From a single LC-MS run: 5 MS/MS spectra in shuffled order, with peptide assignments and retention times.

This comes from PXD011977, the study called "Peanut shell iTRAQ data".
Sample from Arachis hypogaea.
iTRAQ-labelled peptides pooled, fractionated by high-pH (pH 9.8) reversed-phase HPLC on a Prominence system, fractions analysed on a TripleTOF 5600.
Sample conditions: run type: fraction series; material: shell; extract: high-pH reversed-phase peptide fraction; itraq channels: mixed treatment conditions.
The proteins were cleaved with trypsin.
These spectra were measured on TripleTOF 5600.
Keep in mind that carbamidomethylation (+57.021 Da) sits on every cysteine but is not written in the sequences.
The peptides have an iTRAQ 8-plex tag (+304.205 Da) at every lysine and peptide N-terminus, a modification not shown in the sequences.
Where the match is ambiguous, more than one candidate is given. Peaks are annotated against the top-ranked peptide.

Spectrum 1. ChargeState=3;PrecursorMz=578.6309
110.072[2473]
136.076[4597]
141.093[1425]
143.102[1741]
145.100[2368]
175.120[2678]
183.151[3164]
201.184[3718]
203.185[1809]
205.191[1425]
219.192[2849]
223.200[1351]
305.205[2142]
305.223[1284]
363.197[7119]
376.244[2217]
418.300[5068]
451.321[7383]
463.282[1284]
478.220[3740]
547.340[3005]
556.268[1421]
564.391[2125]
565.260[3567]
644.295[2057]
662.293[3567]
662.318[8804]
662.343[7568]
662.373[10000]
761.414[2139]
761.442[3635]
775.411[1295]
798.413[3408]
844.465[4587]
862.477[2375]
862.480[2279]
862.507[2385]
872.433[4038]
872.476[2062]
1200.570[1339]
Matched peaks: y1 = 175.120, y3 = 363.197, y4 = 478.220, y5 = 565.260, y6 = 662.318, y8 = 872.433, b1 = 418.300, b2 = 547.340, b3 = 662.373, b4 = 761.442, b5 = 862.480, y6-H2O = 644.295, b5-H2O = 844.465
Peptide: IEDVTPIPSDSTR (99%)
Elution time: 20.9 minutes

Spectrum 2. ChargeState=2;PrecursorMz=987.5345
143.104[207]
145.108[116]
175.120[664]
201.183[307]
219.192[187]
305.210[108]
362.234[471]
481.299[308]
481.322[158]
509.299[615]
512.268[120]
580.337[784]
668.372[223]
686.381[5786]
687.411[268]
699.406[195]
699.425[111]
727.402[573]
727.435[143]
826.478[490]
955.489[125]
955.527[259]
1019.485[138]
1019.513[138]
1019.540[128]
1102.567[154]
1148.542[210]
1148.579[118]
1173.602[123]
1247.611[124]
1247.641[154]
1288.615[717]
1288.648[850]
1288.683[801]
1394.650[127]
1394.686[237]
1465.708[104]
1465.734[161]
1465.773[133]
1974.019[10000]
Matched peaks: y1 = 175.120, y6 = 686.381, y9 = 1019.513, y10 = 1148.542, y11 = 1247.641, y12 = 1394.686, y13 = 1465.734, b1 = 362.234, b2 = 509.299, b3 = 580.337, b4 = 727.402, b5 = 826.478, b6 = 955.527, b7 = 1102.567, b8 = 1173.602, b9 = 1288.648, y6-H2O = 668.372, a2 = 481.299, a4 = 699.406, parent = 1974.019, internal PSVLD = 512.268, whole tag = 305.210
Peptide: GFAFVEFADPSVLDR (99%)
Elution time: 52.4 minutes

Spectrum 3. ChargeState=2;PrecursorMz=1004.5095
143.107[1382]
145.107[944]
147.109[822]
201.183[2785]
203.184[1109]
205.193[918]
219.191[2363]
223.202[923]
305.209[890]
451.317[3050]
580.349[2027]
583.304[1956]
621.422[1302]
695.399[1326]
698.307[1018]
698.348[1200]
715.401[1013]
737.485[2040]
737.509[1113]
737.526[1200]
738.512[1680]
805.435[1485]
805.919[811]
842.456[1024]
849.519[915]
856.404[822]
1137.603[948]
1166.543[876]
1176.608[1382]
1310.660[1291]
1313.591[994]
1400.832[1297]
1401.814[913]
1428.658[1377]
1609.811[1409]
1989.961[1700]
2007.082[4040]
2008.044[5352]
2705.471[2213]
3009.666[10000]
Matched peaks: y1 = 451.317, y3 = 695.399, y4 = 842.456, y8 = 1310.660, b2 = 583.304, b5 = 856.404, b7 = 1166.543, b8 = 1313.591
Peptide: YDDGTFYFDEK (99%)
Elution time: 25.9 minutes

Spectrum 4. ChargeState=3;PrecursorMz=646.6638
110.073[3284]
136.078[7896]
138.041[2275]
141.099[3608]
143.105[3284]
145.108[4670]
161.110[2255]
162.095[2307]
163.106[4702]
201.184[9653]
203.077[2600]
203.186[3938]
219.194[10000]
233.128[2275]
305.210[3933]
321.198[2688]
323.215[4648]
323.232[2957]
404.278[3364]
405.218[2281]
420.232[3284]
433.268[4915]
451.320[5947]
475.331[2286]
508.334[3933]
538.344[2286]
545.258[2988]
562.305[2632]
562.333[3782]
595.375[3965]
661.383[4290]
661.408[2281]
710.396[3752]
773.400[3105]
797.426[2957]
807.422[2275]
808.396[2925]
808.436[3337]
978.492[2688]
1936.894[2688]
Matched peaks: y1 = 451.320, y2 = 508.334, y3 = 595.375, y4 = 710.396, y5 = 797.426, b1 = 433.268, b2 = 562.305, b3 = 661.383, immonium Y = 136.078, whole tag = 305.210
Peptide: QEVM(+15.99)IGYSDSGK (99%)
Elution time: 12.1 minutes

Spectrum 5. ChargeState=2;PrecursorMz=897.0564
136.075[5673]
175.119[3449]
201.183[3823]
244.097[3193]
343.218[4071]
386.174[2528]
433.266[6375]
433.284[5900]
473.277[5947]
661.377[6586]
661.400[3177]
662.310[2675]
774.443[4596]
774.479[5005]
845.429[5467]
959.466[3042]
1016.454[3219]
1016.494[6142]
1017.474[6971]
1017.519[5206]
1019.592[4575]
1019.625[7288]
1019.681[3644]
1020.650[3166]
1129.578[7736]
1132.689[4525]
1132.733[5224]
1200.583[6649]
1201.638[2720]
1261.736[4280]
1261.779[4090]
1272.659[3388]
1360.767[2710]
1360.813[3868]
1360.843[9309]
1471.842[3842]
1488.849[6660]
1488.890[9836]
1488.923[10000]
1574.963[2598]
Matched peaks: y1 = 175.119, y6 = 1019.625, y7 = 1132.733, y8 = 1261.736, y9 = 1360.813, b1 = 433.266, b3 = 661.377, b4 = 774.479
Peptide: QVEIPFKPAR (98%)
Elution time: 17.8 minutes